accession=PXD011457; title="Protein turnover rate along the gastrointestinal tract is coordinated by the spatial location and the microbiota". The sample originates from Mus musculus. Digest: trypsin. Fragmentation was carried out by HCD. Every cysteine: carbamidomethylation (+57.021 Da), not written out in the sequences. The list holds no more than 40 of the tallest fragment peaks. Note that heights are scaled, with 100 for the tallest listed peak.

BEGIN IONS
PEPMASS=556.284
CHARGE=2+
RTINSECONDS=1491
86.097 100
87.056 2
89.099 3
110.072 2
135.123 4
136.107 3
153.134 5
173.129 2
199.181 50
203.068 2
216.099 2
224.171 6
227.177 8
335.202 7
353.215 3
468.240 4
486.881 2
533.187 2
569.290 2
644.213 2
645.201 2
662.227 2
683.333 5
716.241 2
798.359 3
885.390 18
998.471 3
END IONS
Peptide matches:
1. LLSDNTDEAK(+6)	confident
Elemental formula: C39[13C]6H76N12O20; Monoisotopic mass: 1110.5500 Da; Explained intensity: 93%; Bond coverage: 9 of 9; From protein: Tetraspanin-8 (Tspan8, Q8R3G9); Position in protein: 127-136; Taxon: Mus musculus
Interpreted peaks: 86.097 is imm. L/I | 199.181 is a2 | 885.390 is y8 | 227.177 is b2 | 335.202 is y3-H2O | 224.171 is y2 | 683.333 is y6 | 153.134 is y1 | 135.123 is y1-H2O | 468.240 is y4 | 353.215 is y3 | 798.359 is y7 | 136.107 is y1-NH3 | 998.471 is y9 | 216.099 is int(NT) | 203.068 is int(SD) | 569.290 is y5 | 87.056 is imm. N